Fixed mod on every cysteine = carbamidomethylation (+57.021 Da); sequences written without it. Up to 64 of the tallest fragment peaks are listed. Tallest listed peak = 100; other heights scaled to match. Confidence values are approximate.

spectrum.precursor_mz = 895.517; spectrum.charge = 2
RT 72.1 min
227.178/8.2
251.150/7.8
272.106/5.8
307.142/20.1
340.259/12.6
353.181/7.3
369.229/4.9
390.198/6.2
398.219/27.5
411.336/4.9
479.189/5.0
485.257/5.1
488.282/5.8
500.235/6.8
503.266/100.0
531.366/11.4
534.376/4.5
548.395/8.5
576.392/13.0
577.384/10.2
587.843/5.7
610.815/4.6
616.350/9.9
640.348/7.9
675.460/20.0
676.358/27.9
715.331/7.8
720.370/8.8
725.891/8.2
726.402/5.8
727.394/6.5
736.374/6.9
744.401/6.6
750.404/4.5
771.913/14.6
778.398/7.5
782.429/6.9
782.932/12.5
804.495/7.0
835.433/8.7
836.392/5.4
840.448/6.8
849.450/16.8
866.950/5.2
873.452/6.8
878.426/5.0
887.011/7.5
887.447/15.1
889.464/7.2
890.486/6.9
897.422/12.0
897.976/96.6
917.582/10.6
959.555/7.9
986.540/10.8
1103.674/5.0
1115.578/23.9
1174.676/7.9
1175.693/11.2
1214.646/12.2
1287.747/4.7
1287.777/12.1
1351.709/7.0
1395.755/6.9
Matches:
  LLLVHVELEQIPVCK [99%]
Modifications: only the fixed ones
Cleavages seen: 11 of 14
Neutral mass: 1789.019 Da
Order taken from the database: P12-V13, C14-K15
Peaks accounted for:
503.266 → y4
676.358 → y11^2
1115.578 → y9
307.142 → y2
675.460 → b6
576.392 → b5
340.259 → b3
782.932 → y13^2 iso1
1214.646 → y10
1287.777 → b11
986.540 → y8
917.582 → b8
616.350 → y5
548.395 → a5
227.178 → b2
725.891 → y12^2
1174.676 → b10
887.011 → precursor-NH3^2
804.495 → b7
1351.709 → y11
782.429 → y13^2
873.452 → y7
500.235 → ELEQ internal
744.401 → y6
727.394 → y6-NH3
587.843 → b10^2
485.257 → y8-NH3^2

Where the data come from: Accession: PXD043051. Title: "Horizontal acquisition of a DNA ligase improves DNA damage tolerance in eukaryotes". Species of origin: Adineta vaga. Conditions of this sample: material: whole animal soluble protein extract. Enzymatic digestion was performed using trypsin. Instrument for these spectra: timsTOF Pro.